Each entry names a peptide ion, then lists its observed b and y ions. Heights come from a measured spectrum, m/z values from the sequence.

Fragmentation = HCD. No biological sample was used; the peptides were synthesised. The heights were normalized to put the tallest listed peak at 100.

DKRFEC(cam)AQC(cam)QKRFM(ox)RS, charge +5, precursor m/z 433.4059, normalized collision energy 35
106.05	47	y1
200.62	17	b3²⁺
226.12	24	b5³⁺
244.13	4	b2
262.15	18	y2
338.67	34	b5²⁺
356.68	25	y5²⁺
376.85	11	y8³⁺
409.19	22	y3
418.69	91	b6²⁺
420.73	83	y6²⁺
443.22	34	y10³⁺
454.21	91	b7²⁺
484.76	72	y7²⁺
496.56	50	y11³⁺
518.24	57	b8²⁺
547.30	12	b4
556.25	37	y4
564.77	100	y8²⁺
628.80	30	y9²⁺
664.32	24	y10²⁺
676.34	16	b5
907.41	11	b7

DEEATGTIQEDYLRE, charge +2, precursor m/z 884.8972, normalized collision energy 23
148.06	1	y1
245.08	57	b2
304.16	44	y2
374.12	79	b3
417.25	26	y3
445.16	64	b4
533.26	1	y8²⁺
546.20	46	b5
580.31	24	y4
583.79	1	y9²⁺
603.23	11	b6
612.30	2	y10²⁺
662.82	20	y11²⁺
695.34	30	y5
698.34	20	y12²⁺
704.27	25	b7
762.86	21	y13²⁺
811.37	13	b14²⁺
817.36	15	b8
824.38	43	y6
827.38	1	y14²⁺
945.42	8	b9
952.44	100	y7
1065.52	48	y8
1074.46	6	b10
1166.57	26	y9
1189.49	3	b11
1223.59	88	y10
1324.64	56	y11
1352.55	4	b12
1395.68	19	y12
1465.63	4	b13
1524.72	3	y13

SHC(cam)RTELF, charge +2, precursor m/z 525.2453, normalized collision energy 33
166.09	21	y1
225.10	92	b2
279.17	8	y2
321.64	3	b5²⁺
386.16	49	b6²⁺
442.71	16	b7²⁺
481.73	32	y7²⁺
541.23	6	b4
665.36	10	y5
771.32	26	b6
825.39	100	y6
884.40	5	b7
962.45	7	y7